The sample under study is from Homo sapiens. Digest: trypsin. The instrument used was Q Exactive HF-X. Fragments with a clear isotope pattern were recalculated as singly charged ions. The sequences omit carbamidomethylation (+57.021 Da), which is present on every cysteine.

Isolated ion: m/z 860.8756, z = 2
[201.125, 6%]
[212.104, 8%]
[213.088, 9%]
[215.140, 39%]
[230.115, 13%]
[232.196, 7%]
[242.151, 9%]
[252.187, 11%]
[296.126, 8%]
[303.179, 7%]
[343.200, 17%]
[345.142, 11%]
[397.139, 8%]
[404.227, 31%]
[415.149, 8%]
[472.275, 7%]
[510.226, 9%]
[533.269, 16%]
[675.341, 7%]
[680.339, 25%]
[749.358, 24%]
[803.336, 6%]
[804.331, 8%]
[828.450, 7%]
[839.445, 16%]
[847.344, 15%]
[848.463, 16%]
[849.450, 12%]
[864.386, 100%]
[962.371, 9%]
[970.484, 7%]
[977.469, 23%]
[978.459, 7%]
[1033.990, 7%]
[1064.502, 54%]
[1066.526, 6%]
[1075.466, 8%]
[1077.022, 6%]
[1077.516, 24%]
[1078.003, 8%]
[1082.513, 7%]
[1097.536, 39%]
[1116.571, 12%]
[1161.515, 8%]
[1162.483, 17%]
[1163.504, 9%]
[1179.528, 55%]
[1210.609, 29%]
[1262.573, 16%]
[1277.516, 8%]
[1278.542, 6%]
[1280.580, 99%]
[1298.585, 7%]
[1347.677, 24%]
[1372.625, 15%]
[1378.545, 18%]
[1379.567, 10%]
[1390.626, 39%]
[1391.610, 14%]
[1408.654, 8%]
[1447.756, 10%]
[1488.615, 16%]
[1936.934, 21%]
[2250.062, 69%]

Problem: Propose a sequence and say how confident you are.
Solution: TLQTDSIDS[+79.9663]FETQR
Conf.: confident

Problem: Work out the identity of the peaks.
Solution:
303.18	y2
404.23	y3
533.27	y4
680.34	y5
847.34	y6
962.37	y7
1075.47	y8
1162.48	y9
1277.52	y10
1378.55	y11
215.14	b2
343.20	b3
749.36	y6-H3PO4
864.39	y7-H3PO4
977.47	y8-H3PO4
1064.50	y9-H3PO4
1179.53	y10-H3PO4
1280.58	y11-H3PO4
1408.65	y12-H3PO4
1488.62	y12-H2O
201.13	internal-SI
212.10	internal-QT-H2O
230.12	internal-QT
242.15	internal-LQ
345.14	internal-QTD

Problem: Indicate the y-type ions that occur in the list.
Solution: y2, y3, y4, y5, y6, y7, y8, y9, y10 and y11.

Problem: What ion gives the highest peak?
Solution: That's y7-H3PO4 at m/z 864.386, in other words the last 7 residues (DSFETQR), charge 1+ after loss of phosphoric acid.

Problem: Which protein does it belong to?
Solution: Retinoblastoma-associated protein (RB1, P06400), residues 342 to 355.